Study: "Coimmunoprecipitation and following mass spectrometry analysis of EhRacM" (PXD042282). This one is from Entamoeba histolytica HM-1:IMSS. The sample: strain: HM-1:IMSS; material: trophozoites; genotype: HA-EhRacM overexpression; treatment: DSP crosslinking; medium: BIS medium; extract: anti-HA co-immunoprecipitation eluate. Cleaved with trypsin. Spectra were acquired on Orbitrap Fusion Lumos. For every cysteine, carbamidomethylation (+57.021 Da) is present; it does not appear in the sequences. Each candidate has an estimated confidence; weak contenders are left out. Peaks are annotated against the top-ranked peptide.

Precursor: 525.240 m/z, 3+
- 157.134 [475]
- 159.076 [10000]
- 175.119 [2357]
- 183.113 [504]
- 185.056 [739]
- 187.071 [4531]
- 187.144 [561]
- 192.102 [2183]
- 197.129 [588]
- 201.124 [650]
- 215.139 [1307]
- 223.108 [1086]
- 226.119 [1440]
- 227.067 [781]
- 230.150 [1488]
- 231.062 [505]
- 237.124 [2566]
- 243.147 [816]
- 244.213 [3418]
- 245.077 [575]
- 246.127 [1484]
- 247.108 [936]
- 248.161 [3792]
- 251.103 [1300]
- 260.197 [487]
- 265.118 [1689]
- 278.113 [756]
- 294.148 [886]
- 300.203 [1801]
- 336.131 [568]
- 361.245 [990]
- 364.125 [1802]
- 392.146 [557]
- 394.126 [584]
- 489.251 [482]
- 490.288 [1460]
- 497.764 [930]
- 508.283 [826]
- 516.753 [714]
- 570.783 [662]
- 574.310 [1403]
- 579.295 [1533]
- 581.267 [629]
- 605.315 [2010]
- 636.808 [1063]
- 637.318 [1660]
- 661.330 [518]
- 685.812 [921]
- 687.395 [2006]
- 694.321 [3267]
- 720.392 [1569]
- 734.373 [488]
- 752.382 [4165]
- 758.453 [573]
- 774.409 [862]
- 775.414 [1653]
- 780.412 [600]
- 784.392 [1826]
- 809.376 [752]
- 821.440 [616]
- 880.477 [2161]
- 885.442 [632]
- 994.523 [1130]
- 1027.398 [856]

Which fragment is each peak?
- y2 +TK, 248.161
- y3 +L, 361.245
- y4 +E, 490.288
- y5 +D, 605.315
- y6 +F, 752.382
- y7 +K, 880.477
- y8 +N, 994.523
- y8++, 497.764
- y9++ +Y, 579.295
- y10++ +D, 636.808
- y11++ +D, 694.321
- b2 +GE, 187.071
- y2-H2O, 230.150
- y6-H2O, 734.373
- y8-NH3++, 489.251
- y9-NH3++, 570.783
- y11-NH3++, 685.812
- a2, 159.076
- int(LT-CO), 187.144
- int(LT-H2O), 197.129
- int(LT), 215.139
- int(ED-H2O), 227.067
- int(DD), 231.062
- int(NK), 243.147
- int(ED), 245.077
- int(YN), 278.113
- int(FDE), 392.146
- int(DDY), 394.126

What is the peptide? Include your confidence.
1) GEDDYNKFDELTK, probability 99%

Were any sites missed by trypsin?
1 missed: after K7.